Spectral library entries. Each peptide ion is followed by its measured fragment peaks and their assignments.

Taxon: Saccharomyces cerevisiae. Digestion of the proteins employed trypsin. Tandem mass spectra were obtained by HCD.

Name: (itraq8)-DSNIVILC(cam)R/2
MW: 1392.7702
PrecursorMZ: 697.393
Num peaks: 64
126.128 64
127.125 58
127.139 7
128.128 60
128.134 83
129.131 71
129.138 83
130.135 76
132.141 66
133.151 53
134.628 9
134.799 7
143.019 7
158.092 14 y1-NH3
161.870 7
161.958 8
173.467 39
173.473 65
175.119 61 y1
202.082 13
203.060 7
230.479 7
274.122 16
294.157 8
315.166 33 internal SNI
318.123 31 y2-NH3
321.684 8
331.438 8
332.437 8
335.150 14 y2
390.027 7
398.832 8
413.145 7
414.235 26 internal SNIV
420.241 21 b1
431.205 9 y3-NH3
446.439 7
448.234 18 y3
488.321 8
527.319 11
563.256 9
621.317 75 b3
627.742 8
660.388 12 y5
677.347 9
681.392 7
706.404 21 a4
734.401 50 b4
751.110 7
773.473 9 y6
833.470 30 b5
870.490 14 y7-NH3
899.191 8
946.551 11 b6
974.545 100 y8
1118.111 8
1216.627 12
1220.634 10
1221.636 17
1232.642 34
1233.641 35
1236.653 29
1238.664 38
1274.803 9
Confidence in the match: secure, 99%

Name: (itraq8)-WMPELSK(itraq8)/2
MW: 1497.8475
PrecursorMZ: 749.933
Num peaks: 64
127.125 80
127.131 92
128.128 86
128.134 98
129.131 100
129.138 100
132.141 97
132.148 83
159.092 4 Imm-W
173.466 5
173.472 33
175.119 3
199.108 4
200.117 4
201.124 4
213.249 4
213.256 4
227.102 12
230.170 31
232.177 5
233.180 9
245.077 5
248.194 8
251.204 4
300.112 5
304.230 6
305.214 43 whole tag
323.226 3
340.186 4 internal PEL
358.143 7 internal MPE
375.147 7
388.288 5
404.282 5
406.262 3
418.298 4
433.273 6
434.257 8
451.320 22 y1
462.297 5
463.299 52 a1
465.334 8
490.292 5
491.294 72 b1
515.100 3
538.352 21 y2
547.342 8
563.210 5
573.325 4
594.340 12 a2
621.333 5
622.334 34 b2
651.436 16 y3
708.421 4
719.390 31 b3
721.410 4
820.438 5 a4
848.431 13 b4
866.460 4
877.531 43 y5
961.510 4 b5
1008.571 8 y6
1020.476 4
1110.527 11
1337.636 4
Confidence in the match: secure, 99%

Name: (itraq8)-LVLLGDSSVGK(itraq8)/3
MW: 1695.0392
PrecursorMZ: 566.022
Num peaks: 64
145.061 2 internal GD-CO
157.061 5 internal SS-H2O
159.113 5 internal SV-CO
171.113 4 internal LG
173.056 4 internal GD
173.092 2
173.469 7
175.071 1 internal SS
185.055 3 internal DS-H2O
187.108 4 internal SV
199.180 3 internal LL-CO
203.066 2 internal DS
227.175 2 internal LL
229.118 3
230.170 12
232.177 2
233.180 5
242.077 5 internal GDS-H2O
254.077 3
260.088 2 internal GDS
286.140 6 internal LGD
293.088 2
304.230 2
305.214 15 whole tag
311.098 3
355.161 2
372.271 1
388.288 3
390.303 14 a1
417.296 3
418.298 52 b1
433.273 2
440.282 3
450.317 2
451.320 31 y1
468.277 9
489.372 7 a2
507.338 5
508.341 71 y2
516.364 5
517.367 87 b2
551.315 3
564.404 1
569.325 11
598.388 6
602.456 6 a3
607.410 12 y3
629.448 7
630.451 100 b3
661.384 2
669.426 3
682.408 3
694.442 3 y4
715.540 3 a4
743.535 15 b4
787.426 2
797.436 22
800.556 4 b5
805.437 1
896.505 2 y6
897.506 2
915.583 7 b6
1053.625 2
1071.634 4 b8-H2O
Confidence in the match: secure, 99%